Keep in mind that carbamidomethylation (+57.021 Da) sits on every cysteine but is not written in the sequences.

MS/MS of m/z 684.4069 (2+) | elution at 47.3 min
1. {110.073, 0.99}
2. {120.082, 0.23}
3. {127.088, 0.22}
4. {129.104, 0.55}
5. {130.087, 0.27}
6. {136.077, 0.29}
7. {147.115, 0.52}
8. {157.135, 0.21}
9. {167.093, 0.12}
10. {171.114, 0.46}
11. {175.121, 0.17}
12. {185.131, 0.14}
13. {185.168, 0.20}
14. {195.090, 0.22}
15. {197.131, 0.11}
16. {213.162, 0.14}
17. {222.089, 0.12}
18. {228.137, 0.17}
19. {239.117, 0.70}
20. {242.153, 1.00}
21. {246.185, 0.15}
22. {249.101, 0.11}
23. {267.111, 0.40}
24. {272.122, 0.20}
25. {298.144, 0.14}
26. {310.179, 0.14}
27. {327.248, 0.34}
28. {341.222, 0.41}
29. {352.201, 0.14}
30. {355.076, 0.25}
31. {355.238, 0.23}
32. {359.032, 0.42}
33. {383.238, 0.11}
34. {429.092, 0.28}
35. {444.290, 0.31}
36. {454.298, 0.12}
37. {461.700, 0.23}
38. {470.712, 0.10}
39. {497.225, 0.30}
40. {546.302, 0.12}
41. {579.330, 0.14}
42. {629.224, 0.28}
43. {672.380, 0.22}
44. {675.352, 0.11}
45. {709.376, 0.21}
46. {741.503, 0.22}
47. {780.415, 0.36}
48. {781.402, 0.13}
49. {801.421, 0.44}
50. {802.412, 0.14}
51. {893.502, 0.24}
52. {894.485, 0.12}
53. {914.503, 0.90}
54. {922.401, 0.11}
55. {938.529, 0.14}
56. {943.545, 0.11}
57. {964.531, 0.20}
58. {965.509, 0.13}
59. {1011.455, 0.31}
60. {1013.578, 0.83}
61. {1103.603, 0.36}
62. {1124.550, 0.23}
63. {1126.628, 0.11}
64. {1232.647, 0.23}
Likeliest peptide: IKADVEK(+43.01)SLPPK
Confidence: speculative, 25%
Fragment ions:
- b8, 914.503
- y1-H2O, 129.104
- y1, 147.115
- y3, 341.222
- y1-NH3, 130.087
- y10, 1126.628

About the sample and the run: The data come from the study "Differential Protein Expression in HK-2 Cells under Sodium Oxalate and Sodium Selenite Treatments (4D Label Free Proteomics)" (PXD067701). The sample is from Homo sapiens. Conditions of this sample: strain: HK-2; material: cells. Enzyme used for proteolysis: trypsin. Instrument = Q Exactive; fragmentation = HCD.